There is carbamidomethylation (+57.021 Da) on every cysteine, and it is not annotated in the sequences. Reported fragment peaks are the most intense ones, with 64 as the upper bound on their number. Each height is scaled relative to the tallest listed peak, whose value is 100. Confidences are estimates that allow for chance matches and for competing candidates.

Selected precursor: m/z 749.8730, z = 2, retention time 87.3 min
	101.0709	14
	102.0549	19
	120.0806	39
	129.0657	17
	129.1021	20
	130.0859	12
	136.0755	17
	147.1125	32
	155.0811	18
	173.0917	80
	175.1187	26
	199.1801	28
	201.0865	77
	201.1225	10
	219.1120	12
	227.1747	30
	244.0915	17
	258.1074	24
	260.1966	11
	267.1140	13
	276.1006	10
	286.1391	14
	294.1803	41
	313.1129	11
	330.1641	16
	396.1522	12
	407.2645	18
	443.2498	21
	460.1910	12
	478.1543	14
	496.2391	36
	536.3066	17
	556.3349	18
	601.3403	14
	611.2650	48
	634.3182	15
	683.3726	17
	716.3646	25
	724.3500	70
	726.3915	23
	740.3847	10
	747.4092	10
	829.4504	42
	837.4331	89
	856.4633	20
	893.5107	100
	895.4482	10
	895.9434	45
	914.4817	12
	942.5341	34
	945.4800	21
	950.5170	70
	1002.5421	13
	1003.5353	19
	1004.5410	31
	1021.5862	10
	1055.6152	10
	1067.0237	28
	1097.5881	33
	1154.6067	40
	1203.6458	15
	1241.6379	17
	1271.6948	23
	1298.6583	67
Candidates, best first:
1. AEGSGFLLLDSDFK (prob. 99%)
Mods: none
Calculated mass: 1497.7351 Da
Precursor mass error: -2.5 ppm
Bond coverage: 11 of 13
Observed mass: 1497.731 Da
Assignments:
	101.0709	14 (?)
	102.0549	19 (immonium E)
	120.0806	39 (immonium F)
	129.0657	17 (?)
	129.1021	20 (y1-H2O)
	130.0859	12 (y1-NH3)
	136.0755	17 (?)
	147.1125	32 (y1)
	155.0811	18 (?)
	173.0917	80 (a2)
	175.1187	26 (?)
	199.1801	28 (internal LL-CO)
	201.0865	77 (b2)
	201.1225	10 (?)
	219.1120	12 (?)
	227.1747	30 (internal LL)
	244.0915	17 (?)
	258.1074	24 (b3)
	260.1966	11 (?)
	267.1140	13 (?)
	276.1006	10 (?)
	286.1391	14 (?)
	294.1803	41 (y2)
	313.1129	11 (?)
	330.1641	16 (?)
	396.1522	12 (?)
	407.2645	18 (?)
	443.2498	21 (?)
	460.1910	12 (?)
	478.1543	14 (?)
	496.2391	36 (y4)
	536.3066	17 (?)
	556.3349	18 (?)
	601.3403	14 (?)
	611.2650	48 (y5)
	634.3182	15 (?)
	683.3726	17 (?)
	716.3646	25 (?)
	724.3500	70 (y6)
	726.3915	23 (?)
	740.3847	10 (?)
	747.4092	10 (?)
	829.4504	42 (?)
	837.4331	89 (y7)
	856.4633	20 (?)
	893.5107	100 (?)
	895.4482	10 (?)
	895.9434	45 (?)
	914.4817	12 (?)
	942.5341	34 (?)
	945.4800	21 (?)
	950.5170	70 (y8)
	1002.5421	13 (?)
	1003.5353	19 (?)
	1004.5410	31 (?)
	1021.5862	10 (?)
	1055.6152	10 (?)
	1067.0237	28 (?)
	1097.5881	33 (y9)
	1154.6067	40 (y10)
	1203.6458	15 (?)
	1241.6379	17 (y11)
	1271.6948	23 (?)
	1298.6583	67 (y12)

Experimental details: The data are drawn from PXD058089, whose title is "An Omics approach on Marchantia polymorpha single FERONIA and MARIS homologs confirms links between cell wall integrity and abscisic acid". Taxonomy: Marchantia polymorpha. Experimental condition: run type: fraction series; material: thallus with rhizoids; pooled conditions: Tak-1, Tak-2, Mpfer-1, Mpmri-1; extract: strong cation exchange fractionation; fraction: SCX fraction 7. Digestion: trypsin. Fragmentation: HCD; instrument: Q Exactive Plus.